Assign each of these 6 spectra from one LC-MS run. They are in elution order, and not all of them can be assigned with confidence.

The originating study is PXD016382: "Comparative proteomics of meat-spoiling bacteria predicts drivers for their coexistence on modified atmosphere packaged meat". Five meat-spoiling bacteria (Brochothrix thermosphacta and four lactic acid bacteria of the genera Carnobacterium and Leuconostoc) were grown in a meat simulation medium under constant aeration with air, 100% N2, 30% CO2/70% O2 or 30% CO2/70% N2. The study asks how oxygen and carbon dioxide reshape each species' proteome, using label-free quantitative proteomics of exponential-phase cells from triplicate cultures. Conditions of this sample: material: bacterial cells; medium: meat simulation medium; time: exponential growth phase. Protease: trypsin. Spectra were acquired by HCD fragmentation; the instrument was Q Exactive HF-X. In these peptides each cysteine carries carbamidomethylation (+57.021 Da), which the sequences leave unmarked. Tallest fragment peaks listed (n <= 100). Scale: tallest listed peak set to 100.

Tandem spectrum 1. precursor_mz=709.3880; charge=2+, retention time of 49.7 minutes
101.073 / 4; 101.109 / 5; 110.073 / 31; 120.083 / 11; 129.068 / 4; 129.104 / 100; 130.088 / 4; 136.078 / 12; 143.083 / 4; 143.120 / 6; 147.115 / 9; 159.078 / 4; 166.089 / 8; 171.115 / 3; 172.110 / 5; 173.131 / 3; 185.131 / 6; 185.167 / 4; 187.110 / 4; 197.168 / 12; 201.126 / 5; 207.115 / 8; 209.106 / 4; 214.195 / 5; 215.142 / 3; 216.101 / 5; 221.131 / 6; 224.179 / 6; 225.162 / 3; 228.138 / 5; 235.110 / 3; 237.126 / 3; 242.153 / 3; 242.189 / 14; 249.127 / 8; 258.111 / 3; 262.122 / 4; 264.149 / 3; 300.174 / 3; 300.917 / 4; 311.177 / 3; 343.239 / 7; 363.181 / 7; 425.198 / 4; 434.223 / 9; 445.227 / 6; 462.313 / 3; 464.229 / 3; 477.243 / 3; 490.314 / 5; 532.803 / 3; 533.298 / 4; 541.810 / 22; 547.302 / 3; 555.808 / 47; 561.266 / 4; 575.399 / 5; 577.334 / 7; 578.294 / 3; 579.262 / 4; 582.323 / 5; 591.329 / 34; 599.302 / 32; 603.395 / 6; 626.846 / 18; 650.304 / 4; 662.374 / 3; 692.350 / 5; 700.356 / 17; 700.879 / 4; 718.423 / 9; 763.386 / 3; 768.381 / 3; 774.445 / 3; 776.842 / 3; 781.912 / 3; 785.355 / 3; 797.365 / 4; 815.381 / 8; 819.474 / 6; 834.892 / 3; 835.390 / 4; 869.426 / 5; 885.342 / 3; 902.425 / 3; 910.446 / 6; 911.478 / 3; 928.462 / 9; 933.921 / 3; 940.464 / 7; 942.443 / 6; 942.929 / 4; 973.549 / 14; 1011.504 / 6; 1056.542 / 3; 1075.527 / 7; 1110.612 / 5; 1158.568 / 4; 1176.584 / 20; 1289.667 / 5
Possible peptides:
* KITFLDTPGHAAF, probability 0.99
Share of listed intensity explained: 53%
Fragment assignments: 166.089 is y1, 237.126 is y2, 445.227 is y4, 599.302 is y6, 700.356 is y7, 815.381 is y8, 928.462 is y9, 1075.527 is y10, 1176.584 is y11, 1289.667 is y12, 242.189 is b2, 343.239 is b3, 490.314 is b4, 603.395 is b5, 718.423 is b6, 819.474 is b7, 973.549 is b9, 1110.612 is b10, 555.808 is b10²⁺, 591.329 is b11²⁺, 626.846 is b12²⁺, 797.365 is y8-H2O, 910.446 is y9-H2O, 1158.568 is y11-H2O, 224.179 is b2-H2O, 225.162 is b2-NH3, 582.323 is b11-H2O²⁺, 101.109 is a1, 214.195 is a2, 462.313 is a4, 575.399 is a5, 700.879 is precursor-NH3²⁺, 143.083 is internal-AA, 209.106 is internal-HA, 215.142 is internal-IT, 221.131 is internal-TF-CO, 249.127 is internal-TF, 363.181 is internal-PGHA, 434.223 is internal-PGHAA, 477.243 is internal-TFLD, 110.073 is Imm-H, 120.083 is Imm-F

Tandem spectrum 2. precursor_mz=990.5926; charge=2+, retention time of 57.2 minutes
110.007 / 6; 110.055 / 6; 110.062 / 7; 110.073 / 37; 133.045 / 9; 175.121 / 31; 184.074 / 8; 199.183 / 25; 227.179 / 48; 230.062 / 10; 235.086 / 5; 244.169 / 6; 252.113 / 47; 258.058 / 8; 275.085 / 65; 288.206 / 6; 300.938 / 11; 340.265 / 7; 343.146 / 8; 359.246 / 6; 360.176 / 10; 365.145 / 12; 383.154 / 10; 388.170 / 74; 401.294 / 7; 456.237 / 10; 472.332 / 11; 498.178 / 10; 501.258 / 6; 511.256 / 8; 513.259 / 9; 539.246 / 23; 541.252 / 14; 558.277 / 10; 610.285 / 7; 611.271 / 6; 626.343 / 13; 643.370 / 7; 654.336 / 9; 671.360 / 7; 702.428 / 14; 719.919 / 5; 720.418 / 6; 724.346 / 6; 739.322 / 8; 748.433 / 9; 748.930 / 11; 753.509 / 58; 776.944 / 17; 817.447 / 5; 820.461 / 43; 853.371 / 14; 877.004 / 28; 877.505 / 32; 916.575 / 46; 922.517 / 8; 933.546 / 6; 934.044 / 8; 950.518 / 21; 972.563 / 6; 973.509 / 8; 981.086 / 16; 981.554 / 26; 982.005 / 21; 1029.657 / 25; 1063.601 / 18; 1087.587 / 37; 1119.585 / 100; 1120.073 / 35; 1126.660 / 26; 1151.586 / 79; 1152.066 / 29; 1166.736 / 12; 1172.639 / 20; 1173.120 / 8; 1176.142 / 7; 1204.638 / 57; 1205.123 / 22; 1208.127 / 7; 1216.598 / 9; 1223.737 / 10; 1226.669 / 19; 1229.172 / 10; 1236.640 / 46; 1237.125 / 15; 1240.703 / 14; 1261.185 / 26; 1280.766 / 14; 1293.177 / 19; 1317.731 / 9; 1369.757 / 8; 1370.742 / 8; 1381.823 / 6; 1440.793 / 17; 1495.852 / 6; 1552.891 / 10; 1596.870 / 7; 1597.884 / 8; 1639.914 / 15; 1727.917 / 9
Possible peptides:
* LLISGGGTGGHIYPALALIR with an M+1 precursor, probability 0.99
Share of listed intensity explained: 36%
Fragment assignments: 175.121 is y1, 288.206 is y2, 401.294 is y3, 472.332 is y4, 753.509 is y7, 916.575 is y8, 1029.657 is y9, 1223.737 is y11, 1280.766 is y12, 1381.823 is y13, 719.919 is y14²⁺, 1495.852 is y15, 748.433 is y15²⁺, 1552.891 is y16, 776.944 is y16²⁺, 1639.914 is y17, 820.461 is y17²⁺, 877.004 is y18²⁺, 933.546 is y19²⁺, 227.179 is b2, 340.265 is b3, 950.518 is b11, 1063.601 is b12, 1226.669 is b13, 199.183 is a2, 922.517 is a11, 981.086 is precursor-H2O²⁺, 252.113 is internal-GGH, 110.073 is Imm-H, 720.418 is y14²⁺+i, 748.930 is y15²⁺+i, 877.505 is y18²⁺+i, 934.044 is y19²⁺+i

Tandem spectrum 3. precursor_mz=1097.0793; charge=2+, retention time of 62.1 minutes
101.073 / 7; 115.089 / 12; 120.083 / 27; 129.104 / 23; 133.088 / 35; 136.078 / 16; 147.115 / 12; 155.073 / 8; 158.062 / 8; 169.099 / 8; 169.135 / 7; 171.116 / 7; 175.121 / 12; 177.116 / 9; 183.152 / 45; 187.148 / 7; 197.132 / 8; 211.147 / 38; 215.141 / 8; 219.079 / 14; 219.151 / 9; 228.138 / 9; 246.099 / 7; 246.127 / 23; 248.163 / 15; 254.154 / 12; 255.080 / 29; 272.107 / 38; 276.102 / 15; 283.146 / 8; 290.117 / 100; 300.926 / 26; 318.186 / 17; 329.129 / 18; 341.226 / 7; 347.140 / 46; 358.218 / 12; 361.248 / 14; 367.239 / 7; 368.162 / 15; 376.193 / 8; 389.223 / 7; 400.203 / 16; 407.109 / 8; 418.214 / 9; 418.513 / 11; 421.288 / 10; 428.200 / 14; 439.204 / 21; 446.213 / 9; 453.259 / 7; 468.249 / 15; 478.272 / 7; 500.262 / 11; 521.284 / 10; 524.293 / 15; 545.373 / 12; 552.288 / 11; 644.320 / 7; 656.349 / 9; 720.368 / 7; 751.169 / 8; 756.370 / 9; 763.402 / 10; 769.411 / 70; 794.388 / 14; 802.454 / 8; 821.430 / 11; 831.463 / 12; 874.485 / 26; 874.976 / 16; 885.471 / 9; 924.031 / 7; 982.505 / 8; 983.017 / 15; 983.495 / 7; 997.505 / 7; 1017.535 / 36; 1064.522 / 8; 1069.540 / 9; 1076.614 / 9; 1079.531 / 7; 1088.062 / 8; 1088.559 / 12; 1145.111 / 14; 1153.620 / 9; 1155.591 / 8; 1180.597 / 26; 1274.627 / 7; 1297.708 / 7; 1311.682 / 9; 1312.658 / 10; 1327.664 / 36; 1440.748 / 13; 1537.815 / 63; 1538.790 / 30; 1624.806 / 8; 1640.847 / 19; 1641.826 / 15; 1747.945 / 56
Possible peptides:
* AW(+31.99)GVPLPIFYGENGDAIITK, probability 0.90
Share of listed intensity explained: 56%
Fragment assignments: 147.115 is y1, 248.163 is y2, 361.248 is y3, 545.373 is y5, 831.463 is y8, 1017.535 is y10, 1180.597 is y11, 1327.664 is y12, 1440.748 is y13, 1537.815 is y14, 769.411 is y14²⁺, 1747.945 is y16, 874.485 is y16²⁺, 290.117 is b2, 347.140 is b3, 446.213 is b4, 656.349 is b6, 129.104 is y1-H2O, 500.262 is y10-H2O²⁺, 272.107 is b2-H2O, 329.129 is b3-H2O, 428.200 is b4-H2O, 418.214 is a4, 1088.062 is precursor-H2O²⁺, 1088.559 is precursor-NH3²⁺, 169.135 is internal-VP-CO, 183.152 is internal-PL-CO, 187.148 is internal-IT-CO, 197.132 is internal-VP, 211.147 is internal-PL, 215.141 is internal-IT, 254.154 is internal-GVP, 276.102 is internal-W(+31.99)G, 358.218 is internal-PIF, 367.239 is internal-GVPL, 421.288 is internal-PLPI, 521.284 is internal-PIFY, 120.083 is Imm-F, 136.078 is Imm-Y

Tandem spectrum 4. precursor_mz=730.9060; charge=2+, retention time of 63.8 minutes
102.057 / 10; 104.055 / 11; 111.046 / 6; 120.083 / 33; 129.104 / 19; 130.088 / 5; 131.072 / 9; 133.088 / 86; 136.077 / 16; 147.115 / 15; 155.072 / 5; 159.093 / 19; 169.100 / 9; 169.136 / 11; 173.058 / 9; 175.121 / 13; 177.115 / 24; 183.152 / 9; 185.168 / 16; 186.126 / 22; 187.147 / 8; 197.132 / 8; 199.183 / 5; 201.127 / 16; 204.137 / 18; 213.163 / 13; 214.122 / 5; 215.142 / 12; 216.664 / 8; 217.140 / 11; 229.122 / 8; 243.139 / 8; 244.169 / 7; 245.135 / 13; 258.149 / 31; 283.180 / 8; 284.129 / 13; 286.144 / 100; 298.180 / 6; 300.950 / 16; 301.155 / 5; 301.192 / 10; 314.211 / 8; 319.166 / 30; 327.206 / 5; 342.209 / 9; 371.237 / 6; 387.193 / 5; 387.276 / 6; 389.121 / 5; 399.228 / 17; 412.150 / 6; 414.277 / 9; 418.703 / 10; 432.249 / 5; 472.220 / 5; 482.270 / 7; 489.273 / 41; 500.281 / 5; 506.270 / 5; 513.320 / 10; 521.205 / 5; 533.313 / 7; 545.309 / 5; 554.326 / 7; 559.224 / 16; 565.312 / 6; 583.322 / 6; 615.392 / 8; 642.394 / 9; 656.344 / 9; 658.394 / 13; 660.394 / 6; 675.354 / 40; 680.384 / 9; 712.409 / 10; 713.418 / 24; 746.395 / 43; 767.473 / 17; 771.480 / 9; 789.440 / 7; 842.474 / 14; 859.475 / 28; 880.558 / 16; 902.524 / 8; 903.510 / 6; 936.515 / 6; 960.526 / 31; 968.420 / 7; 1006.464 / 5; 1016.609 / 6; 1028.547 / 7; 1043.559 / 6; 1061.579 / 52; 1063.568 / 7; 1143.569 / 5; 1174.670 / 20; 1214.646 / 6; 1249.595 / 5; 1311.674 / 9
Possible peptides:
* GIDLTQVTGTGKGGR with an M+1 precursor, probability 0.35
Fragment assignments: 175.121 is y1, 960.526 is y10, 1061.579 is y11, 1174.670 is y12, 286.144 is b3, 399.228 is b4, 500.281 is b5, 1043.559 is y11-H2O, 482.270 is b5-H2O, 258.149 is a3, 371.237 is a4, 342.209 is internal-IDL

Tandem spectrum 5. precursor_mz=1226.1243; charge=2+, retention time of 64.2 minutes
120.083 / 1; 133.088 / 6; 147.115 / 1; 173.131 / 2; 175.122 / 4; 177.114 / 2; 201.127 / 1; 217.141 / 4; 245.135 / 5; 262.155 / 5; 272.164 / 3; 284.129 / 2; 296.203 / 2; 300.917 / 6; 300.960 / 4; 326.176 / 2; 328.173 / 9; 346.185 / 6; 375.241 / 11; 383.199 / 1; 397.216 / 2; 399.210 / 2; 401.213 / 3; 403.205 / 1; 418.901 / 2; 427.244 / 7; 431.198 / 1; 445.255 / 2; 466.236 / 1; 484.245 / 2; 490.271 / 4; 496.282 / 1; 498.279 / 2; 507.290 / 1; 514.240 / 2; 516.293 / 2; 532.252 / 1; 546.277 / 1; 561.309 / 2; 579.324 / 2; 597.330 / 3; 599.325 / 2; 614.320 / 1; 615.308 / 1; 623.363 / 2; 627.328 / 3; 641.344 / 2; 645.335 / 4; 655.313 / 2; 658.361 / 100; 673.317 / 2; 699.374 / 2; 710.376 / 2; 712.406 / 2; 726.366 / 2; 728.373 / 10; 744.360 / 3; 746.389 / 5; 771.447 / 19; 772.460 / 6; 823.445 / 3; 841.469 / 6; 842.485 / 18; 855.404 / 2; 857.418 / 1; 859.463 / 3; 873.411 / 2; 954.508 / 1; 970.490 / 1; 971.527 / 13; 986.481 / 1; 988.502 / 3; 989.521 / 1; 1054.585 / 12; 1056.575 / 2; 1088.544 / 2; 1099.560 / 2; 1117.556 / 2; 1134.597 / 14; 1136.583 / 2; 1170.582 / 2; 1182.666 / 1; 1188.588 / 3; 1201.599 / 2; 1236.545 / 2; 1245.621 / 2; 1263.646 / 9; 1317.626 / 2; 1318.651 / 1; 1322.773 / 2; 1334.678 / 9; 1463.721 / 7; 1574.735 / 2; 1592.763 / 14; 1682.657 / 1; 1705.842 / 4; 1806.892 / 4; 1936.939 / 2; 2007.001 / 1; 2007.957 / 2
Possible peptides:
* MITVAETIEEAEYEALPADISR, probability 0.99
Share of listed intensity explained: 75%
Fragment assignments: 175.122 is y1, 262.155 is y2, 375.241 is y3, 490.271 is y4, 561.309 is y5, 658.361 is y6, 771.447 is y7, 842.485 is y8, 971.527 is y9, 1134.597 is y10, 1263.646 is y11, 1334.678 is y12, 1463.721 is y13, 1592.763 is y14, 1705.842 is y15, 1806.892 is y16, 2007.001 is y18, 245.135 is b2, 346.185 is b3, 445.255 is b4, 516.293 is b5, 645.335 is b6, 746.389 is b7, 859.463 is b8, 988.502 is b9, 1117.556 is b10, 1188.588 is b11, 1317.626 is b12, 641.344 is y6-NH3, 954.508 is y9-NH3, 1245.621 is y11-H2O, 1574.735 is y14-H2O, 328.173 is b3-H2O, 427.244 is b4-H2O, 498.279 is b5-H2O, 627.328 is b6-H2O, 728.373 is b7-H2O, 841.469 is b8-H2O, 970.490 is b9-H2O, 1099.560 is b10-H2O, 1170.582 is b11-H2O, 217.141 is a2, 173.131 is internal-TV-CO, 201.127 is internal-TV, 272.164 is internal-TVA, 284.129 is internal-PAD, 397.216 is internal-LPAD, 484.245 is internal-PADIS

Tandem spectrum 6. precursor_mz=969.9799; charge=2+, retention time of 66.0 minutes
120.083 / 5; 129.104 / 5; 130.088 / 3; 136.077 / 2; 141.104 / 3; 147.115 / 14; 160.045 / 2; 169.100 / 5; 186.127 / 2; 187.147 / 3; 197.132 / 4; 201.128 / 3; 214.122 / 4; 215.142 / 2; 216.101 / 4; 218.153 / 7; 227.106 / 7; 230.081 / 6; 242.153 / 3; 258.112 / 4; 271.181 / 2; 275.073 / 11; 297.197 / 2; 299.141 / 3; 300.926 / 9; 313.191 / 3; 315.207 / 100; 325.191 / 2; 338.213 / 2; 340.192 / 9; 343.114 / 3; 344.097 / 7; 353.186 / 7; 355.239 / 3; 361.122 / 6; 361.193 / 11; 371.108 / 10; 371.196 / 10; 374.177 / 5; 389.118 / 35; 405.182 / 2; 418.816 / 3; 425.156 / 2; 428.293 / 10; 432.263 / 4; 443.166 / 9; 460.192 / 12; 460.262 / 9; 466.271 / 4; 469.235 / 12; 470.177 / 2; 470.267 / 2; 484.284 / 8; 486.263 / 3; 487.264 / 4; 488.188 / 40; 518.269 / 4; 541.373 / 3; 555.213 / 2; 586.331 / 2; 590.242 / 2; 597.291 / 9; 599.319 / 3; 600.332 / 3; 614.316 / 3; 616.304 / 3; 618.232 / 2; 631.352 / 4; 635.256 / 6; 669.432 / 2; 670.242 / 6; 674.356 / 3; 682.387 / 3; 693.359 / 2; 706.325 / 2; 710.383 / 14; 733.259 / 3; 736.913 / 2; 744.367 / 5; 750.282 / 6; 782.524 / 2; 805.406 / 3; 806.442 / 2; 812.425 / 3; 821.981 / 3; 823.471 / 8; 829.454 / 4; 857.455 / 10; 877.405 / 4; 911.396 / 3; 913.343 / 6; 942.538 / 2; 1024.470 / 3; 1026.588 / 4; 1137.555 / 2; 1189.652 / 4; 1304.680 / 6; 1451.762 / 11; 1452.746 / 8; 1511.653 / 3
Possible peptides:
* (+27.99)-MDNVFDYEDIQLIPAK, probability 0.85
Share of listed intensity explained: 58%
Fragment assignments: 147.115 is y1, 218.153 is y2, 315.207 is y3, 428.293 is y4, 541.373 is y5, 669.432 is y6, 782.524 is y7, 1026.588 is y9, 1189.652 is y10, 1304.680 is y11, 1451.762 is y12, 160.045 is b1, 275.073 is b2, 389.118 is b3, 488.188 is b4, 635.256 is b5, 750.282 is b6, 913.343 is b7, 1511.653 is b12, 129.104 is y1-H2O, 130.088 is y1-NH3, 201.128 is y2-NH3, 297.197 is y3-H2O, 586.331 is y10-H2O²⁺, 371.108 is b3-H2O, 470.177 is b4-H2O, 618.232 is b5-NH3, 733.259 is b6-NH3, 361.122 is a3, 460.192 is a4, 141.104 is internal-PA-CO, 169.100 is internal-PA, 186.127 is internal-NV-CO, 214.122 is internal-NV, 230.081 is internal-DN, 242.153 is internal-IQ, 355.239 is internal-IQL, 361.193 is internal-NVF, 470.267 is internal-DIQL, 555.213 is internal-FDYE, 120.083 is Imm-F, 136.077 is Imm-Y